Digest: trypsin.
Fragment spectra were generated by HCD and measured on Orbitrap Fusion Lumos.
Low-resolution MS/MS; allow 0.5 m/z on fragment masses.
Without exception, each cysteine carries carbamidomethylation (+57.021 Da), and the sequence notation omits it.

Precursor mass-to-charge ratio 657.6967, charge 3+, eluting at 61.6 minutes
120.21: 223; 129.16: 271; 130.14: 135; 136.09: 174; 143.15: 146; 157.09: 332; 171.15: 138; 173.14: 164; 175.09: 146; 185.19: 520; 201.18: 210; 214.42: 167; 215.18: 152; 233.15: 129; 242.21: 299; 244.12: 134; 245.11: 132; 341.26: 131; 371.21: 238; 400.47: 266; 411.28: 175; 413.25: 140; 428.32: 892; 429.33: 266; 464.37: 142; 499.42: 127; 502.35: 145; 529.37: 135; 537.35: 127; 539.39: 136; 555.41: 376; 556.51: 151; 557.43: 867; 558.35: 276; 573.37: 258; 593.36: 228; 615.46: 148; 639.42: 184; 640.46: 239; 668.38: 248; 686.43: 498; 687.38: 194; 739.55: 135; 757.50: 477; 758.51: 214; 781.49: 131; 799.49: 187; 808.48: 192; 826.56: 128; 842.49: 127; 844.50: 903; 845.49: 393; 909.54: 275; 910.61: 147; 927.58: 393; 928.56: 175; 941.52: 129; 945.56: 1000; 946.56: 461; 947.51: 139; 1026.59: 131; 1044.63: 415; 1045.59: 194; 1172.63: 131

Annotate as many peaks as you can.
175.09: y1+, 428.32: y4+, 557.43: y5+, 757.50: y7+, 844.50: y8+, 945.56: y9+, 1044.63: y10+, 1172.63: y11+, 185.19: b2+, 371.21: b4+, 573.37: b6+, 686.43: b7+, 799.49: b8+, 927.58: b9+, 411.28: y4-NH3+, 539.39: y5-H2O+, 639.42: y6-NH3+, 668.38: b7-H2O+, 781.49: b8-H2O+, 909.54: b9-H2O+, 157.09: a2+ or y1-H2O+, 464.37: b9++ or y9-H2O++, 555.41: b11-H2O++ or b6-H2O+, 1026.59: b10+ or y10-H2O+, 429.33: y4+ isotope, 558.35: y5+ isotope, 687.38: b7+ isotope, 758.51: y7+ isotope, 845.49: y8+ isotope, 910.61: b9-H2O+ isotope, 928.56: b9+ isotope, 946.56: y9+ isotope, 1045.59: y10+ isotope

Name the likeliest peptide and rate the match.
#1 IAADTTLLQVTSTVEPVGR	0.99

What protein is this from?
Uncharacterized protein (A0A913XUB9), residues 24 to 42.